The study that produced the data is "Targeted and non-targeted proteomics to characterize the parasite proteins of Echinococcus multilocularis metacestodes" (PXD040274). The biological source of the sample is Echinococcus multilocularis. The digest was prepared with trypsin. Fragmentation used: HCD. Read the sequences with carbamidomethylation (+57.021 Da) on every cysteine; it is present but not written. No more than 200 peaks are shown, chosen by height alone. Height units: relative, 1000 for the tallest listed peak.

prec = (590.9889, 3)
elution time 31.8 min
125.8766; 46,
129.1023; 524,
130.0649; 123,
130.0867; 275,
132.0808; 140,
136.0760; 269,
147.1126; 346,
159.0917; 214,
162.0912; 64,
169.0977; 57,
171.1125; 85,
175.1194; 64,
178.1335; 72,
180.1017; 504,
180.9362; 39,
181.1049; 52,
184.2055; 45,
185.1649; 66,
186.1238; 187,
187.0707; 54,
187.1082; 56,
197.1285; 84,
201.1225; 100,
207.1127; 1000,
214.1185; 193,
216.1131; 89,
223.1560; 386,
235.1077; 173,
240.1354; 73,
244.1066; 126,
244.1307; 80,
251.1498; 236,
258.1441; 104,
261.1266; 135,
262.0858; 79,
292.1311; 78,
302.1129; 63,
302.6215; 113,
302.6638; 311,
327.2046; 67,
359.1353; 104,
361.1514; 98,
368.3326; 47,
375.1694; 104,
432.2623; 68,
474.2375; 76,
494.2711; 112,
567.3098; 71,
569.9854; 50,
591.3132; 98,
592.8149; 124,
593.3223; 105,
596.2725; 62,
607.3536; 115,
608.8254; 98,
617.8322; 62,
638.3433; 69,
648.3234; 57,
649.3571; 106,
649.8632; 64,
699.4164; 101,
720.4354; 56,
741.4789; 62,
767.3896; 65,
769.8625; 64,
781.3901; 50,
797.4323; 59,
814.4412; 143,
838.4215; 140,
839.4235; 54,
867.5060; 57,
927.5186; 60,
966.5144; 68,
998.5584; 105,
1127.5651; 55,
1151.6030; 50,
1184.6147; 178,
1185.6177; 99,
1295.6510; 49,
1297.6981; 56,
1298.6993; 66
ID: IM(ox)NVIGEAIDERGPIK
Match confidence: 90%
Alternatives: none
Mods: oxidation on M2; Theoretical neutral mass: 1769.9346 Da; Share of listed intensity explained: 27%; Backbone bonds with an ion: 9 of 15; From protein: ATP synthase subunit beta (EmuJ_000752000, A0A068YCF1); Species: Echinococcus multilocularis; Stretches of unproven order: I1-M2, G6-E7, E11-I15
Labelled peaks:
y_1-H2O	129.1023
y_1-NH3	130.0867
y_1	147.1126
b_2-CH4SO	197.1285
b_2	261.1266
b_3	375.1694
b_4	474.2375
y_11(2+)	592.8149
y_11(2+) 13C	593.3223
y_12(2+)	649.3571
y_12(2+) 13C	649.8632
y_6	699.4164
y_7	814.4412
y_8	927.5186
y_9	998.5584
y_11	1184.6147
y_11 13C	1185.6177
y_12	1297.6981
y_12 13C	1298.6993
Further peaks fit a co-eluting peptide: HISGVILFHETVYQK, 3+, precursor 590.99. Ions: b_2 251.1498, b_5 494.2711, b_6 607.3536, b_7 720.4354, y_6 767.3896, b_8 867.5060